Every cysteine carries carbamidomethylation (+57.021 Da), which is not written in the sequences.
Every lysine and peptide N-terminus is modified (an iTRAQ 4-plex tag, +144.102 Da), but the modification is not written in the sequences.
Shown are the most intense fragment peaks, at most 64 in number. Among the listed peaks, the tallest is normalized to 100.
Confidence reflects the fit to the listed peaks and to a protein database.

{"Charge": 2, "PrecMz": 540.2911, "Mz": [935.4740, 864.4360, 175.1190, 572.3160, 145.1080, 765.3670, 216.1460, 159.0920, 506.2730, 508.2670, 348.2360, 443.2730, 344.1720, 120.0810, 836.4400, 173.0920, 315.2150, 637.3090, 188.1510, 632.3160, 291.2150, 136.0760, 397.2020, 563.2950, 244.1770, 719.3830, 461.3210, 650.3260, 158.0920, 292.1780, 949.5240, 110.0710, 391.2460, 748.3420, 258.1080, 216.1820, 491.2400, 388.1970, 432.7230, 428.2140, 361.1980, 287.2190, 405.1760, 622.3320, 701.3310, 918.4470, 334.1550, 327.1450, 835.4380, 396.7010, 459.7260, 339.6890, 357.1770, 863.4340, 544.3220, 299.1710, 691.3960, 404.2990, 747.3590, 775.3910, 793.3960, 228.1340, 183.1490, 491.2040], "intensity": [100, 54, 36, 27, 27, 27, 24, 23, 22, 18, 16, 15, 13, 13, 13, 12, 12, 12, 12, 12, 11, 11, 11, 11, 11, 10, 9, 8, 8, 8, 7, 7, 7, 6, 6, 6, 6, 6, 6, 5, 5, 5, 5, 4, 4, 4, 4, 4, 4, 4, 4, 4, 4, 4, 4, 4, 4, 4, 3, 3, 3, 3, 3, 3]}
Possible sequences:
1) AVQEFWR: 99%
Calculated mass: 1078.5682 Da
Mass error: -0.5 ppm
Explained intensity: 52%
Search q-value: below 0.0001
Observed mass: 1078.568 Da
Stretches of unproven order: none
Assignments: 864.44 y6 | 175.12 y1 | 572.32 b4 | 145.11 intact tag | 765.37 y5 | 216.15 b1 | 159.09 imm W | 508.27 y3 | 443.27 b3 | 344.17 y2-NH3 | 120.08 imm F | 315.22 b2 | 637.31 y4 | 188.15 a1 | 719.38 b5 | 158.09 y1-NH3 | 748.34 y5-NH3 | 258.11 internal-QE | 491.24 y3-NH3 | 432.72 y6++ | 361.20 y2 | 287.22 a2 | 405.18 internal-QEF | 334.16 internal-FW | 357.18 internal-VQE | 544.32 a4 | 747.36 y5-H2O | 228.13 internal-VQ

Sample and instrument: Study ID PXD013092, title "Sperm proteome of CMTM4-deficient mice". Taxonomy: Mus musculus. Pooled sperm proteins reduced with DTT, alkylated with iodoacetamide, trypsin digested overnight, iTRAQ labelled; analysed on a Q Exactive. Sample conditions: material: sperm; itraq mix: Cmtm4 knockout and wild type. enzyme=trypsin. Note that the instrument was Q Exactive.